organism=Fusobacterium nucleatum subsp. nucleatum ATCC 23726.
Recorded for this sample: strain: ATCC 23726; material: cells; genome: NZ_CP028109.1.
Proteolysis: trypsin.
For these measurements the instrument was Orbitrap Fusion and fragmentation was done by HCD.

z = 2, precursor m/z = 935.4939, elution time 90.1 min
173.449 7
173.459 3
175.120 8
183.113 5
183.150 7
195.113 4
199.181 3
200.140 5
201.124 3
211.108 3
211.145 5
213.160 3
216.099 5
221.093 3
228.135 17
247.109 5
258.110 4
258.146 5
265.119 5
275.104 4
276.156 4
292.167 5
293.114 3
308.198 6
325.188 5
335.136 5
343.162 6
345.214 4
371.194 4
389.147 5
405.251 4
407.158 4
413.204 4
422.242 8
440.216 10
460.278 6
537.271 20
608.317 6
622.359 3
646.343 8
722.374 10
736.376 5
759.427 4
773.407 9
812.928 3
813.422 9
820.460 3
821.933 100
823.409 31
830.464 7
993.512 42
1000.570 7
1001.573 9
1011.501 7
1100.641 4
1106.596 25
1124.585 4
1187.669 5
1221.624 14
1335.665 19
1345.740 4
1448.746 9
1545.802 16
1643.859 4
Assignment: LNPPLNDLGISQAYQAR (secure)
Mods: none
Error: -0.6 ppm
Matched intensity: 71%
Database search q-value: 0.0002
Organism: Fusobacterium nucleatum
Precursor neutral mass: 1868.973 Da
Residues the ladder does not order: L1-N2, G9-I10, A13-A16
Peak labels:
m/z 175.120: y1
m/z 183.113: int(IS-H2O)
m/z 183.150: int(PL-CO)
m/z 195.113: int(PP)
m/z 200.140: a2
m/z 201.124: int(IS)
m/z 211.108: b2-NH3
m/z 211.145: int(PL)
m/z 216.099: int(SQ)
m/z 228.135: b2
m/z 258.146: int(GIS)
m/z 308.198: int(PPL)
m/z 325.188: b3
m/z 343.162: int(LND)
m/z 422.242: b4
m/z 440.216: int(PLND)
m/z 537.271: int(PPLND)
m/z 608.317: y5
m/z 736.376: y6
m/z 773.407: y14++
m/z 812.928: y15-H2O++
m/z 813.422: y15-NH3++
m/z 821.933: y15++
m/z 823.409: y7
m/z 993.512: y9
m/z 1106.596: y10
m/z 1221.624: y11
m/z 1335.665: y12
m/z 1448.746: y13
m/z 1545.802: y14
Likely also present: YGNTSSASVGIALGEAIEK, charge 2, m/z 933.97; its peaks: b2 221.093, y2 276.156, b3 335.136, y4 460.278, y6 646.343, y7 759.427, y8 830.464, y10 1000.570